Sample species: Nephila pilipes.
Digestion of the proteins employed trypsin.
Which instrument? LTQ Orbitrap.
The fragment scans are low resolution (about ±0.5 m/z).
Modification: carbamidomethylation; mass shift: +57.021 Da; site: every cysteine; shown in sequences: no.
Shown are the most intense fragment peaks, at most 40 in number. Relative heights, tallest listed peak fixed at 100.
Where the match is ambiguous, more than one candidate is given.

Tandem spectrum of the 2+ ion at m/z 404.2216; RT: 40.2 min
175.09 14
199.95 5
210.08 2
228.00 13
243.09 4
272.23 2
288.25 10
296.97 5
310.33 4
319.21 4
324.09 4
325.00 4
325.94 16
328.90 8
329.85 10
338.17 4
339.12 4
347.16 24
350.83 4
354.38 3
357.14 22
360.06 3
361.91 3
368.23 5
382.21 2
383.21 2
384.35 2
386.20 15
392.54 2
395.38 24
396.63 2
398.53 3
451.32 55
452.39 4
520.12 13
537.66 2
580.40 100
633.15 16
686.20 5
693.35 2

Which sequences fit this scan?
GGIEYIR
Certainty: near certain

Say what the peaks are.
175.09: y1
288.25: y2
451.32: y3
580.40: y4
693.35: y5
347.16: y5++
228.00: b3
357.14: b4
520.12: b5
633.15: b6
210.08: b3-H2O
339.12: b4-H2O
395.38: precursor-H2O++
452.39: y3 iso1

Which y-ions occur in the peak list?
y1, y2, y3, y4 and y5.

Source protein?
Major ampullate spidroin 3C variant 1 (MaSp3C1, A0A8X6USJ2), residues 2580 to 2586.

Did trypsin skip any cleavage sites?
None.

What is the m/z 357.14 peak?
m/z 357.14: b4, the first 4 residues (GGIE), charge 1+.